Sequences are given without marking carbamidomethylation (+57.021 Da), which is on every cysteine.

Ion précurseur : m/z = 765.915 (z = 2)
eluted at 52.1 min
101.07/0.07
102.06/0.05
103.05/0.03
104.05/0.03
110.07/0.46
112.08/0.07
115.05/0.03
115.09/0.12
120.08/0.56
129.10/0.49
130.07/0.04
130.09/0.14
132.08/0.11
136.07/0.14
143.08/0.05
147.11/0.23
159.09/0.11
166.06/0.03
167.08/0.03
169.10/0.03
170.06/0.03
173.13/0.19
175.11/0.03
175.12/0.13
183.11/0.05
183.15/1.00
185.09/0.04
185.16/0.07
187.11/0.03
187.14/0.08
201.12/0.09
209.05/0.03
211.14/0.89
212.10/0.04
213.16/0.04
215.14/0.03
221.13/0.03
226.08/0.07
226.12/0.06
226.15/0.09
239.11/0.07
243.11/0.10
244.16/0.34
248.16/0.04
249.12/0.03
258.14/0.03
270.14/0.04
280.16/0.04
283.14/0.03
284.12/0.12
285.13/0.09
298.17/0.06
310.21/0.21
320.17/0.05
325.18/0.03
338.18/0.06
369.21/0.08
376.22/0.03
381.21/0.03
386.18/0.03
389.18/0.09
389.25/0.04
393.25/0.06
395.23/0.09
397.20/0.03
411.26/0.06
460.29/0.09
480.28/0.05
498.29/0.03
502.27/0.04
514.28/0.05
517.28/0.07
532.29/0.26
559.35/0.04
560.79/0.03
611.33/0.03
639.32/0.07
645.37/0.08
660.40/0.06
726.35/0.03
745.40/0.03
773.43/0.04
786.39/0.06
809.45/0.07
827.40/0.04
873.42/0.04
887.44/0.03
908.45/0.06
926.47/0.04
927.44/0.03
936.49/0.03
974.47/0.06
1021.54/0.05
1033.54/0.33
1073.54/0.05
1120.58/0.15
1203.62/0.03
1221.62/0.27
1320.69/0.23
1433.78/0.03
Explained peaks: 147.11 = y1 +K; 248.16 = y2 +T; 395.23 = y3 +F; 532.29 = y4 +H; 645.37 = y5 +I; 773.43 = y6 +Q; 936.49 = y7 +Y; 1033.54 = y8 +P; 517.28 = y8^2; 1120.58 = y9 +S; 560.79 = y9^2; 1221.62 = y10 +T; 1320.69 = y11 +V; 1433.78 = y12 +I; 211.14 = b2 +PI; 310.21 = b3 +V; 411.26 = b4 +T; 498.29 = b5 +S; 129.10 = y1-H2O; 130.09 = y1-NH3; 514.28 = y4-H2O; 1203.62 = y10-H2O; 393.25 = b4-H2O; 480.28 = b5-H2O; 183.15 = a2; 167.08 = int SP-H2O; 173.13 = int VT-CO; 183.11 = int VT-H2O; 185.09 = int SP; 185.16 = int IV-CO; 201.12 = int VT; 213.16 = int IV; 221.13 = int FT-CO; 249.12 = int FT; 285.13 = int HF; 386.18 = int HFT; 389.18 = int PYQ; 502.27 = int PYQI; 639.32 = int PYQIH; 786.39 = int PYQIHF; 101.07 = Q immonium; 110.07 = H immonium; 120.08 = F immonium; 136.07 = Y immonium
Best match: PIVTSPYQIHFTK
Confidence: 99%
Other possibilities: nothing close
Mods: none
Calculated mass: 1529.8242 Da
Matched intensity: 68%
Bond coverage: 12 of 12
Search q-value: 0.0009
Neutral mass: 1529.815 Da
Cleavage: one end was not made by the enzyme
Order not fixed by the main ion series: none

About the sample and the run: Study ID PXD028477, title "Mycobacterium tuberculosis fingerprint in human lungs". The study covers Homo sapiens and Mycobacterium tuberculosis H37Rv. The sample: material: exhaled breath condensate; extract: total protein, trypsin digest. The enzyme used for digestion was trypsin. Spectra were acquired on Q Exactive HF-X.